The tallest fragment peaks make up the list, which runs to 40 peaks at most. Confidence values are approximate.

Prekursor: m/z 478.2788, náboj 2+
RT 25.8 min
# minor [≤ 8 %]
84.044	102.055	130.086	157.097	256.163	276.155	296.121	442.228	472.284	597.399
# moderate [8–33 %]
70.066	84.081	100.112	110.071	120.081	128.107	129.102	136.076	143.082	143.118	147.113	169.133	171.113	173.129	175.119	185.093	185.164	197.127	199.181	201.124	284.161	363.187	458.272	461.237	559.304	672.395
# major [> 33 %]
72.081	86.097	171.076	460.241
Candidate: [+26.0157]-SGILVPSEK
Assignment confidence: leaning
Peak identities:
86.097,imm(L/I)
171.076,b2
460.241,y4
72.081,imm(V)
70.066,imm(P)
129.102,y1-H2O
143.082,a2
284.161,b3
169.133,internal-VP-CO
84.081,imm(K-NH3)
143.118,internal-GI-CO
147.113,y1
171.113,internal-GI
197.127,internal-VP
672.395,y6
185.093,internal-PS
363.187,y3
559.304,y5
102.055,imm(E)
130.086,y1-NH3
442.228,y4-H2O
276.155,y2
157.097,internal-PS-CO
84.044,imm(E-H2O)
256.163,a3

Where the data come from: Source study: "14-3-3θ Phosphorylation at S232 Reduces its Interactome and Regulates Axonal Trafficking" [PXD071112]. This sample is of Mus musculus origin. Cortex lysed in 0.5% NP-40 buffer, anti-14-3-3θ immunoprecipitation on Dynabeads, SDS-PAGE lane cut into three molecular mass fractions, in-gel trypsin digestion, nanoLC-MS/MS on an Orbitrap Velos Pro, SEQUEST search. Experimental condition: material: cerebral cortex; genotype: 14-3-3θ S232A knock-in; sex: male; time: 3 months of age; extract: anti-14-3-3θ immunoprecipitation. Digested with trypsin. Which instrument and fragmentation? LTQ Orbitrap Velos and HCD.